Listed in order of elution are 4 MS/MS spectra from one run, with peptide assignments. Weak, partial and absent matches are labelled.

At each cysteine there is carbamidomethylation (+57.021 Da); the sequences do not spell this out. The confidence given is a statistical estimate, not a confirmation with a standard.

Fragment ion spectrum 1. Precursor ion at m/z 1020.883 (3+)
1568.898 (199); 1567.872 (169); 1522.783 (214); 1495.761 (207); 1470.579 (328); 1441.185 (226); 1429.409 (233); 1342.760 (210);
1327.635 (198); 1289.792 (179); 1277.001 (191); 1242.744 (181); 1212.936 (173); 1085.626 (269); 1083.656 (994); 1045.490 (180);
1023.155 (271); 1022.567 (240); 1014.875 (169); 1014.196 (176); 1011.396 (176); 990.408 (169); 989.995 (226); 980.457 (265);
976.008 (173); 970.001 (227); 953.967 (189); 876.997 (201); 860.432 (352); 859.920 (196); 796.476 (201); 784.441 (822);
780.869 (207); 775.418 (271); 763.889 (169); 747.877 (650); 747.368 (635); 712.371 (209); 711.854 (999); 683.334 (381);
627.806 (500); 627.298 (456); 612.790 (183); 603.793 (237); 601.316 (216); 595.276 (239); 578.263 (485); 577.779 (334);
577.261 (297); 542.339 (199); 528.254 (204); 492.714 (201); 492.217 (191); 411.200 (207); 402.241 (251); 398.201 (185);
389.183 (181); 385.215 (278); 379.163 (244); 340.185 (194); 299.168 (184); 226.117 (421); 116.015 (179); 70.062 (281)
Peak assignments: 70.062 [imm P], 226.117 [int GAP], 385.215 [y3-NH3], 398.201 [int APQT], 402.241 [y3], 492.217 [b7++], 492.714 [b7++ 13C], 542.339 [y10++], 577.261 [b9++], 683.334 [b11++], 711.854 [b12++], 747.368 [b13++], 747.877 [b13++ 13C], 784.441 [y15++], 859.920 [b15++], 953.967 [b17++], 1014.875 [precursor-H2O+++], 1083.656 [y10], 1342.760 [y13], 1567.872 [y15]
Suggested sequence: (ac)-M(ox)LREEHEVAVLGAPQTSAPVATTVINIR (strong, 90%)

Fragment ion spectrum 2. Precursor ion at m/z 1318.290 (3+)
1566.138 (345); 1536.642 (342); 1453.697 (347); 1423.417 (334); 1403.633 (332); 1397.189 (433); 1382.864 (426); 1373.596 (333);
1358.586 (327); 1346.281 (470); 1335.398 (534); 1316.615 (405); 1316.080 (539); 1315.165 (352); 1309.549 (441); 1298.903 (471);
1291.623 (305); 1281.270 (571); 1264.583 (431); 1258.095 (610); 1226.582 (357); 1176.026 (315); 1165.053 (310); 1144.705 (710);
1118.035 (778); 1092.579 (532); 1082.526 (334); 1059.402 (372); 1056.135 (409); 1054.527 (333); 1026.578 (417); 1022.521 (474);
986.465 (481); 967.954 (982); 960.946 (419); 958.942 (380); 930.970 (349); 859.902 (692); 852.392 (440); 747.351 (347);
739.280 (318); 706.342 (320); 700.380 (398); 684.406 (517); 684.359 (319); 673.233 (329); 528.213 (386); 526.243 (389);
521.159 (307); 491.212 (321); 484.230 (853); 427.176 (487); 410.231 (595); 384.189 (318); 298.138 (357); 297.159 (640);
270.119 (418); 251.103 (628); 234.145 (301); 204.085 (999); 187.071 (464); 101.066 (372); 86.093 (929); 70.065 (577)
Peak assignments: 70.065 [imm P], 86.093 [imm L/I], 234.145 [y2], 684.359 [y6], 700.380 [b7], 859.902 [y15++], 958.942 [y17-NH3++], 1082.526 [b11], 1118.035 [b22++], 1309.549 [y11]
Suggested sequence: VMAVDALASSHPLTTPAEEVNTPAQISEM(ox)FDSISYSK (weak, 60%)

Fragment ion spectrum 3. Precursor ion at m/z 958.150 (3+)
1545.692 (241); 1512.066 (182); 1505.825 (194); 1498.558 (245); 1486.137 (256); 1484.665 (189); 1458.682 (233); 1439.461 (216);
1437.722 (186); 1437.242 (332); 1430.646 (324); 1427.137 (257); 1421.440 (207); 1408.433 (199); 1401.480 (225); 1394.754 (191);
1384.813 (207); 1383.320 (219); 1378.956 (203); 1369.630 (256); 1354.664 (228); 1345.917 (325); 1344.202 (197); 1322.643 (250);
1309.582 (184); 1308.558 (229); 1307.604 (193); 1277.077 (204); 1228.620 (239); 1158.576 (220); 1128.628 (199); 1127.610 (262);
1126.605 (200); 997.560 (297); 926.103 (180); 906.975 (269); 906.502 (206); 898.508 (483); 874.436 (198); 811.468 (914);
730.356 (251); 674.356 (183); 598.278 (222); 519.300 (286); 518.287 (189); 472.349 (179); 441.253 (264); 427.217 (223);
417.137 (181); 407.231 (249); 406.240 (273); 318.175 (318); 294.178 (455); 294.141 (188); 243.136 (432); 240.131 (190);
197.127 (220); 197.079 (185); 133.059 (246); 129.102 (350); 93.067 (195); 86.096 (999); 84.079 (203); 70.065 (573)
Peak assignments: 70.065 [imm P], 84.079 [imm K-NH3], 86.096 [imm L/I], 129.102 [y1-H2O], 294.178 [int PPV], 318.175 [y3], 406.240 [y8++], 427.217 [int EPVT], 518.287 [y5], 598.278 [b5-H2O], 811.468 [y8], 898.508 [y9], 997.560 [y10], 1126.605 [y11], 1127.610 [y11 13C], 1228.620 [b11]
Suggested sequence: EPLFEPVTSLDSFGNLEVSPPVTVNGK (strong, 90%)

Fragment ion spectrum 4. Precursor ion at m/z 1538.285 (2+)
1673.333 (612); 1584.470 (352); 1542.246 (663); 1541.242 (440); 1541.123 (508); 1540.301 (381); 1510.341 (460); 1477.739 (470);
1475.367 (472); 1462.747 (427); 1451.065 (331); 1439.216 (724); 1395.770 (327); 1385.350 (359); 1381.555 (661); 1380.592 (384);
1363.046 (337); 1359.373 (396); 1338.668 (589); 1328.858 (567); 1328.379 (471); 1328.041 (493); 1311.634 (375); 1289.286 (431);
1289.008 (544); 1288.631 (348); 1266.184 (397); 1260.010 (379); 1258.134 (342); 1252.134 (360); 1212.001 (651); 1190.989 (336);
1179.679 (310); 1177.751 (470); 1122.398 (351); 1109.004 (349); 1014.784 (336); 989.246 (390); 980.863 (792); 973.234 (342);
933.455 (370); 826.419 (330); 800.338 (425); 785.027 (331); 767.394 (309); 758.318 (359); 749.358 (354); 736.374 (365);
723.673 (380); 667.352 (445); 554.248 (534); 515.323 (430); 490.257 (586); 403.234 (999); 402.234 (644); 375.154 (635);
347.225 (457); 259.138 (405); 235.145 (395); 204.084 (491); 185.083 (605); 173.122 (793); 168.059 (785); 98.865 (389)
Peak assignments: 235.145 [a2], 402.234 [y4], 515.323 [y5], 667.352 [b6]
Suggested sequence: VYGSFLVTPESGYNVSLLYDLENLPASK (weak, 60%)

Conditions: Sample: Sus scrofa domesticus. Sows were inseminated with one of three cumulative boar ejaculate fractions (F1 sperm-rich fraction; F2 F1 plus intermediate fraction; F3 F2 plus post-sperm-rich fraction) or left non-inseminated as controls, with five sows per group. Six days later, extracellular vesicles were isolated from oviductal and uterine flushings and their protein cargo was profiled. These runs appear to be oviductal samples, with the four groups coded A–D. Recorded for this sample: strain: Large White x Landrace crossbred sows; time: day 6 after onset of estrus or insemination; method: Agilent 6550 Q-TOF, reversed-phase C18, positive ESI, auto MS/MS. Enzyme: trypsin. Method used for fragmentation: CID.